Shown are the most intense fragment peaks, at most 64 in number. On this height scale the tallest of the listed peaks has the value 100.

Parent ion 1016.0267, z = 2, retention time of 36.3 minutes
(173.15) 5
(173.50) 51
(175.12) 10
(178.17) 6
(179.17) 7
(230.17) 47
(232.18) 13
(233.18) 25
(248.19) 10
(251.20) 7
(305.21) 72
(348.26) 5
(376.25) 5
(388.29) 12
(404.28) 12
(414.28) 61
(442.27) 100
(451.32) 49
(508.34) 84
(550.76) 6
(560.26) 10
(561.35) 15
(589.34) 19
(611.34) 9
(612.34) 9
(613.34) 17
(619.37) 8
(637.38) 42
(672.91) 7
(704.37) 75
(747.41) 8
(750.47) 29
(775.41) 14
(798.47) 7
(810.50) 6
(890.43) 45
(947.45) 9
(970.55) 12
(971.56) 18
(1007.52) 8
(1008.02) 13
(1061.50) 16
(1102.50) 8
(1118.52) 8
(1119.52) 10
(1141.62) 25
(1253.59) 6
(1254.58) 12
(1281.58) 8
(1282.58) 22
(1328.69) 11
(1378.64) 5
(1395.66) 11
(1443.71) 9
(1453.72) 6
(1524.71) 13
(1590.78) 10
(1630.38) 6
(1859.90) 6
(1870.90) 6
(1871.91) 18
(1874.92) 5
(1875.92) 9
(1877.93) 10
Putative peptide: [+304.2071]-HFDADGNGYIEGK[+304.2071] - 99%
Modifications: a TMTpro tag on the N-terminus and a TMTpro tag on K13 | Elemental formula: C78[13C]14H137N19[15N]4O28 | Calculated monoisotopic mass: 2030.0354 Da | Error: +1.7 ppm | Matched intensity: 61% | Bond coverage: 12 of 12 | From protein: Calretinin (Calb2, P47728) | Organism: Rattus norvegicus | Observed mass: 2030.039 Da | Stretches of unproven order: none
Identified fragments: 305.21 [tag ion], 414.28 [a1], 442.27 [b1], 451.32 [y1], 508.34 [y2], 550.76 [b8-H2O²⁺], 561.35 [a2], 589.34 [b2], 619.37 [y3-H2O], 637.38 [y3], 704.37 [b3], 747.41 [a4], 750.47 [y4], 775.41 [b4], 890.43 [b5], 947.45 [b6], 970.55 [y6], 1007.52 [precursor-NH3²⁺], 1008.02 [precursor-NH3²⁺+i], 1061.50 [b7], 1118.52 [b8], 1119.52 [b8+i], 1141.62 [y8], 1253.59 [a9], 1281.58 [b9]

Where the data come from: Sample source (organism): Rattus norvegicus. The sample: material: whole brain. Digestion enzyme: trypsin. Fragment spectra were generated by HCD and measured on Orbitrap Fusion.